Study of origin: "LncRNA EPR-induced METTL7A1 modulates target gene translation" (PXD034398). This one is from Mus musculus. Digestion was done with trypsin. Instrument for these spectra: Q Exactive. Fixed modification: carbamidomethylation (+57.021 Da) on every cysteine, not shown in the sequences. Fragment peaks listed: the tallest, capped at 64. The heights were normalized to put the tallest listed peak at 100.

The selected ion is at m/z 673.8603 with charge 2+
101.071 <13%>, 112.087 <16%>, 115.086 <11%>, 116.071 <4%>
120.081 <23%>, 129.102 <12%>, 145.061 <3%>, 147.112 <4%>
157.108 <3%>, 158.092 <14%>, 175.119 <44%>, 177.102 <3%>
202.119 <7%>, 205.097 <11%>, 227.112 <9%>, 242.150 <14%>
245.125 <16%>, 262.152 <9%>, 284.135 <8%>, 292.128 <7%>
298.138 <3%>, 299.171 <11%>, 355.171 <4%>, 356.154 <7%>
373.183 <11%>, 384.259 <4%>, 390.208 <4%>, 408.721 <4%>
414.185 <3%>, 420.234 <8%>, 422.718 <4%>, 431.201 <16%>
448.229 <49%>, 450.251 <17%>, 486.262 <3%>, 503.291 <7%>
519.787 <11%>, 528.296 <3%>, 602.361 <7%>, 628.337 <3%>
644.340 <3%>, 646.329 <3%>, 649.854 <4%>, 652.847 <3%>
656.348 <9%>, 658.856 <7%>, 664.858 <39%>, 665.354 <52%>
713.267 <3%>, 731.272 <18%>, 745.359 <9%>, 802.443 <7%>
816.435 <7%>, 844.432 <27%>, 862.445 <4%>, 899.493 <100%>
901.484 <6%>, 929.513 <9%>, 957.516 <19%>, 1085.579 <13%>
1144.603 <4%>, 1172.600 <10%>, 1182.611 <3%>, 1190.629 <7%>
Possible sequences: {"FGSRPEAVIQSR": "confident, 99%"}
PTMs: none | Formula: C58H95N19O18 | Monoisotopic mass: 1345.7102 Da | Precursor error: -3.1 ppm | Explained intensity: 80% | Bond coverage: 9 of 11 | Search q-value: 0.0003 | Source protein: LIM domain and actin-binding protein 1 (Lima1, Q9ERG0) | Neutral mass: 1345.706 Da | Order taken from the database: F1-G2, E6-A7
Labelled peaks:
101.071 <13%> <imm Q>, 112.087 <16%> <imm R-NH3>, 115.086 <11%> <unassigned>, 116.071 <4%> <unassigned>
120.081 <23%> <imm F>, 129.102 <12%> <unassigned>, 145.061 <3%> <internal GS>, 147.112 <4%> <unassigned>
157.108 <3%> <y1-H2O>, 158.092 <14%> <y1-NH3>, 175.119 <44%> <y1>, 177.102 <3%> <a2>
202.119 <7%> <unassigned>, 205.097 <11%> <b2>, 227.112 <9%> <unassigned>, 242.150 <14%> <internal IQ>
245.125 <16%> <y2-NH3>, 262.152 <9%> <y2>, 284.135 <8%> <unassigned>, 292.128 <7%> <b3>
298.138 <3%> <internal PEA>, 299.171 <11%> <unassigned>, 355.171 <4%> <unassigned>, 356.154 <7%> <unassigned>
373.183 <11%> <b7^2>, 384.259 <4%> <unassigned>, 390.208 <4%> <y3>, 408.721 <4%> <unassigned>
414.185 <3%> <unassigned>, 420.234 <8%> <a4>, 422.718 <4%> <b8^2>, 431.201 <16%> <b4-NH3>
448.229 <49%> <b4>, 450.251 <17%> <y8^2>, 486.262 <3%> <y4-NH3>, 503.291 <7%> <y4>
519.787 <11%> <y9-NH3^2>, 528.296 <3%> <y9^2>, 602.361 <7%> <y5>, 628.337 <3%> <unassigned>
644.340 <3%> <unassigned>, 646.329 <3%> <unassigned>, 649.854 <4%> <unassigned>, 652.847 <3%> <unassigned>
656.348 <9%> <unassigned>, 658.856 <7%> <unassigned>, 664.858 <39%> <p-H2O^2>, 665.354 <52%> <p-NH3^2>
713.267 <3%> <unassigned>, 731.272 <18%> <unassigned>, 745.359 <9%> <b7>, 802.443 <7%> <y7>
816.435 <7%> <a8>, 844.432 <27%> <b8>, 862.445 <4%> <unassigned>, 899.493 <100%> <y8>
901.484 <6%> <unassigned>, 929.513 <9%> <a9>, 957.516 <19%> <b9>, 1085.579 <13%> <b10>
1144.603 <4%> <a11>, 1172.600 <10%> <b11>, 1182.611 <3%> <y11-NH3>, 1190.629 <7%> <unassigned>